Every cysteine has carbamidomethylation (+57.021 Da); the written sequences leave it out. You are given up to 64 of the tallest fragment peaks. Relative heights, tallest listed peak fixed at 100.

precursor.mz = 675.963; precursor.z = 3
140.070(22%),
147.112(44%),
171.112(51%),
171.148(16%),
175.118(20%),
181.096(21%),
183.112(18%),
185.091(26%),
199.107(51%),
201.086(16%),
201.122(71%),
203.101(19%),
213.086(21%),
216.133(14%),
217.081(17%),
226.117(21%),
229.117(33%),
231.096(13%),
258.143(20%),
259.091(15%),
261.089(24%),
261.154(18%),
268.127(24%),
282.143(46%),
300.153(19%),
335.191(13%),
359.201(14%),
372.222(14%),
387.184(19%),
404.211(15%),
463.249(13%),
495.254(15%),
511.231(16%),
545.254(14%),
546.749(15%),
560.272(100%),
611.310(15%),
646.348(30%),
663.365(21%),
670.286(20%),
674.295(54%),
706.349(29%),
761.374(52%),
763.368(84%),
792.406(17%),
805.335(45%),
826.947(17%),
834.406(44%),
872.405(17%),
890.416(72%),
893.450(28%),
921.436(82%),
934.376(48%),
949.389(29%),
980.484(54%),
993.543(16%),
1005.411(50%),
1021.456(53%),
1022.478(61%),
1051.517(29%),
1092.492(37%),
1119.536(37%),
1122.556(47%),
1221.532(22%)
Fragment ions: 147.112 is y1+ | 199.107 is b2-NH3+ | 216.133 is b2+ | 258.143 is y2-H2O+ | 387.184 is y3-NH3+ | 404.211 is y3+ | 511.231 is y8++ | 545.254 is b5+ | 546.749 is y9++ | 646.348 is y5+ | 670.286 is prec-NH3+++ | 674.295 is b6+ | 761.374 is y6+ | 805.335 is b7+ | 872.405 is y7-H2O+ | 890.416 is y7+ | 934.376 is b8+ | 949.389 is y16++ | 1005.411 is b9+ | 1021.456 is y8+ | 1092.492 is y9+ | 1221.532 is y10+
Sequences that fit:
- KSEAEEMEAMEDNKQEK (0.99)
Chemical formula: C80H132N22O35S2; Theoretical neutral mass: 2024.8667 Da; Bonds covered: 12 of 16; Protein: Heat shock protein 4a (HSPA4, A0A671TS23); Protein's organism: Sparus aurata; Measured neutral mass: 2024.867 Da; Residues whose order the peaks leave open: E3-E5, N13-K14, Q15-E16

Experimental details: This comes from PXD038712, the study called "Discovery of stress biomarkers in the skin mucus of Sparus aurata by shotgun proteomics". The analysed material came from Sparus aurata. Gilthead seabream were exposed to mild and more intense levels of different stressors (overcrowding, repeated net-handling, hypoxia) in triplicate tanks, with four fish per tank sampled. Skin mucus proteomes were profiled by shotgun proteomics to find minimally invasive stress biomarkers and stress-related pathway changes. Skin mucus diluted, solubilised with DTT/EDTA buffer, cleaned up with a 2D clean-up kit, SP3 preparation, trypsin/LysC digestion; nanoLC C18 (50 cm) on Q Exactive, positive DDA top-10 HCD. Conditions of this sample: material: skin mucus; treatment: hypoxia. Protein digestion was performed with trypsin. MS instrument: Q Exactive.